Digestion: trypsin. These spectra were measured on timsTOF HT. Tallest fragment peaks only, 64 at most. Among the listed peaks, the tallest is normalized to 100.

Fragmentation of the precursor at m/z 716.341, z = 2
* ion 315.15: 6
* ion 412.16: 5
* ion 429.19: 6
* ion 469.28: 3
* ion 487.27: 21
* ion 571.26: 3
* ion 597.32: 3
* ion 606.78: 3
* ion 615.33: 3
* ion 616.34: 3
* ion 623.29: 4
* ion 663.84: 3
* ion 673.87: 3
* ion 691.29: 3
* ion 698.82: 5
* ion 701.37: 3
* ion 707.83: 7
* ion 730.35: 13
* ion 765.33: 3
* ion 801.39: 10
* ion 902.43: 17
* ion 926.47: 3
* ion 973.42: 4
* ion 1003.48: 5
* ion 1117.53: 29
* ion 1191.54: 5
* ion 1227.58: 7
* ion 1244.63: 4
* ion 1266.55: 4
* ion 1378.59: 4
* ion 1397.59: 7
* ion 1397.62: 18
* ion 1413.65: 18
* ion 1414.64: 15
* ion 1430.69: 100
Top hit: WQNTTADQPGWK, confident
Elemental formula: C64H90N18O20
Theoretical neutral mass: 1430.6579 Da
Bonds covered: 8 of 11
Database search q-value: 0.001
Neutral mass: 1430.667 Da
Specificity: one end was not made by the enzyme
Order not fixed by the main ion series: P9-K12
Fragment assignments: 487.27 = y4, 615.33 = y5, 730.35 = y6, 801.39 = y7, 902.43 = y8, 1003.48 = y9, 1117.53 = y10, 623.29 = y11(2+), 315.15 = b2, 429.19 = b3, 1227.58 = y11-H2O, 412.16 = b3-NH3, 707.83 = prec-NH3(2+)